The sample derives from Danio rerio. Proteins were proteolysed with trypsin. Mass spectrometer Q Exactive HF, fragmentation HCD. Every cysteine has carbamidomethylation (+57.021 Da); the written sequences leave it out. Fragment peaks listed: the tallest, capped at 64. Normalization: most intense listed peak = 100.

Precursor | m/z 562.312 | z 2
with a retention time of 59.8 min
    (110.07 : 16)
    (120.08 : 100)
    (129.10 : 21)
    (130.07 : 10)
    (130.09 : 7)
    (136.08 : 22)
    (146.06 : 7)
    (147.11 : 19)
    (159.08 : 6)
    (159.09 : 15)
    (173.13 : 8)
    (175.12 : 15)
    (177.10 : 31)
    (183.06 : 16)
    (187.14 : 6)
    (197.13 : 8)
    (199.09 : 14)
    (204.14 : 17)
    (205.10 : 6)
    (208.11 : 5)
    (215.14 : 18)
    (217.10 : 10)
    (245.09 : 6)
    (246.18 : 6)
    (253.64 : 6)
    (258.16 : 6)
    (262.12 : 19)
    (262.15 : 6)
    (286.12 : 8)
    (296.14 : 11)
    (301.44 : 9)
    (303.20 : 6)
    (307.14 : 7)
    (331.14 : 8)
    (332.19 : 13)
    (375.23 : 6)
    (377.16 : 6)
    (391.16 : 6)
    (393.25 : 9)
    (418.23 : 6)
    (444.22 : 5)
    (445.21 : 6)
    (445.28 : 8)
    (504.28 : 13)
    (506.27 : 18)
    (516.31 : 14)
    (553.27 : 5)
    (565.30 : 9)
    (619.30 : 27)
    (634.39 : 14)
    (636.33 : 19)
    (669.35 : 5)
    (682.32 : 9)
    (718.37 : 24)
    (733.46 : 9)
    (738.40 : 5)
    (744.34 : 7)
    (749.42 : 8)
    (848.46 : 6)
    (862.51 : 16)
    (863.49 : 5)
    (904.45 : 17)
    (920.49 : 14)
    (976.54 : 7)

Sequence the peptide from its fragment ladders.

The precursor ion (m/z 562.312, charge 2+) has a neutral mass of 1122.609 Da.

Start at 19.018 (water plus a proton) and follow the y series from the C-terminus:
y1 147.11: +128.09 = K
y2 246.18: +99.07 = V
y3 393.25: +147.07 = F
y5 634.39: +241.14 = maybe L/I + Q; order not shown
y6 733.46: +99.07 = V
y7 862.51: +129.05 = E
y8 976.54: +114.03 = N
MH+ minus the last y ion: 147.08 = F

b ladder from the N-terminus, baseline proton = 1.007:
b2 262.12: +261.11 = maybe F + N; order not shown
b3 391.16: +129.04 = E

Combined: FNEV<gap 241.14>FVK. These steps give only the mass of each gap.

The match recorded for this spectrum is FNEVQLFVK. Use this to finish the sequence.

QL accounts for the 241.14 gap (calc. 241.143).
Calculated mass 1122.607 Da; observed 1122.609 Da.

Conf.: 0.99
Interpreted peaks:
120.08  imm(F)
129.10  y1-H2O
130.09  y1-NH3
147.11  y1
245.09  b2-NH3
246.18  y2
262.12  b2
391.16  b3
393.25  y3
634.39  y5
733.46  y6
862.51  y7
976.54  y8
Likely co-fragmented peptide: GFGNIAFDVGK (2+, m/z 562.79): y2 204.14, b2 205.10, y3 303.20, y4 418.23, y5 565.30, y6 636.33, y7 749.42, y9 920.49